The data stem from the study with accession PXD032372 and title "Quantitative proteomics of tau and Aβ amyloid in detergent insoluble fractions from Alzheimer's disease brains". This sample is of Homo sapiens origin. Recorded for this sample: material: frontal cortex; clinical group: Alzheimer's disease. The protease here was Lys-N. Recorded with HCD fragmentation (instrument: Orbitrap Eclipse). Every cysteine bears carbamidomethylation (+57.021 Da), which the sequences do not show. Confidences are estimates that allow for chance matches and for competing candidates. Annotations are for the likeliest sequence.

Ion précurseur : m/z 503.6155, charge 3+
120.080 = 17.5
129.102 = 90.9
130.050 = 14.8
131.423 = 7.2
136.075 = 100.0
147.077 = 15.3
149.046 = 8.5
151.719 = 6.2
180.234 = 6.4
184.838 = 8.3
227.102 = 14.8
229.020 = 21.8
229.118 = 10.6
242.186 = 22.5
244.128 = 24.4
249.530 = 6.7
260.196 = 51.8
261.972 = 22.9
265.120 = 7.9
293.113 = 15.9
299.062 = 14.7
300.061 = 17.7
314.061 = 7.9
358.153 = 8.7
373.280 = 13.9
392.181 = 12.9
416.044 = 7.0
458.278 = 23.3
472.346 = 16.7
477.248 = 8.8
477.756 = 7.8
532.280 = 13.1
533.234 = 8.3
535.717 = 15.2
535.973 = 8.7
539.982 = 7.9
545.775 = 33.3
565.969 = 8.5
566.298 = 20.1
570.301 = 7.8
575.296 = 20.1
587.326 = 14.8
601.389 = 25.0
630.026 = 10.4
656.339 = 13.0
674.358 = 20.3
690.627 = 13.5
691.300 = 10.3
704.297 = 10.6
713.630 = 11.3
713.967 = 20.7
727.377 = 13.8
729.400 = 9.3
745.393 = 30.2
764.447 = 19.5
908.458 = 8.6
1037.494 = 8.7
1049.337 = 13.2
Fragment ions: 260.196: y2, 373.280: y3, 472.346: y4, 601.389: y5, 764.447: y6, 458.278: b4, 587.326: b5, 674.358: b6, 745.393: b7, 908.458: b8, 1037.494: b9, 242.186: y2-18, 570.301: b5-17, 656.339: b6-18, 727.377: b7-18, 392.181: internal YEV, 136.075: Imm-Y
Best hit: KMVVESAYEVIKL [very high]
Chemical formula: C69H117N15O20S; Mass error: -4.9 ppm; Explained intensity: 40%; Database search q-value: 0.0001; Source protein: L-lactate dehydrogenase B chain (LDHB, P07195); Location: 233-245; Measured neutral mass: 1507.825 Da